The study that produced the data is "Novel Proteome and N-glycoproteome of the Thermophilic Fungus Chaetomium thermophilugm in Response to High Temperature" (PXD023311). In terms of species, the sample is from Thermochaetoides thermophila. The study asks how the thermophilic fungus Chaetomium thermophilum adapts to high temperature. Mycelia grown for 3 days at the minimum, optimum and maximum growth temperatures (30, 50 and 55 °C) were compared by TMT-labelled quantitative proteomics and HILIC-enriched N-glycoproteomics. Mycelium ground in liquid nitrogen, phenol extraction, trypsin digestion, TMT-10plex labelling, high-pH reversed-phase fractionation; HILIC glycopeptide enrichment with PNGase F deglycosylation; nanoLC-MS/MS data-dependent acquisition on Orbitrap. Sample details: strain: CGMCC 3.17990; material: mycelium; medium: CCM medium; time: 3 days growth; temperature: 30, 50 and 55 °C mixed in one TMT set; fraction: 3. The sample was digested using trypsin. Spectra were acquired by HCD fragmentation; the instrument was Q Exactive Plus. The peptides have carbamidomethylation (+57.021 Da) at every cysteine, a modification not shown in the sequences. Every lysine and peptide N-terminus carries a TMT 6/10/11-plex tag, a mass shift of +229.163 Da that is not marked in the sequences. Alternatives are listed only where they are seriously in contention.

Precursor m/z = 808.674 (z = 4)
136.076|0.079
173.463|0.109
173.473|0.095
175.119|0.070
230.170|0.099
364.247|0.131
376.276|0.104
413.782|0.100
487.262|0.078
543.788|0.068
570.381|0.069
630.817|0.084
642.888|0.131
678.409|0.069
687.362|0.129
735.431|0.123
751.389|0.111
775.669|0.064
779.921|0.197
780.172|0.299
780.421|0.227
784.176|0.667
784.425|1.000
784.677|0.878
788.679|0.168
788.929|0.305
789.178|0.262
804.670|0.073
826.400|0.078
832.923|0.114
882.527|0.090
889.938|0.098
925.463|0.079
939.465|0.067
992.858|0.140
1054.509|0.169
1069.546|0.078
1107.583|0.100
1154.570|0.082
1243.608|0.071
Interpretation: KAS[Phospho]VSLGSNANYQISSPSTASRPNTR (good)
Intensity explained: 52%
Protein match: GYF domain-containing protein (CTHT_0064880, G0SG34)
Residues: 224-249
Taxon: Chaetomium thermophilum
Ion assignments:
136.08 immonium Y
175.12 y1
230.17 intact tag
364.25 b3-H3PO4++
413.78 b4-H3PO4++
487.26 y4
543.79 y10++
630.82 y12++
642.89 b9-H3PO4++
678.41 b10-H3PO4++
687.36 y13++
735.43 b11-H3PO4++
751.39 y14++
784.18 prec-H3PO4++++
784.43 b11++
832.92 y15++
889.94 y16++
925.46 y17++
1054.51 y20++
1069.55 y10-NH3
1154.57 y22++
1243.61 y12-NH3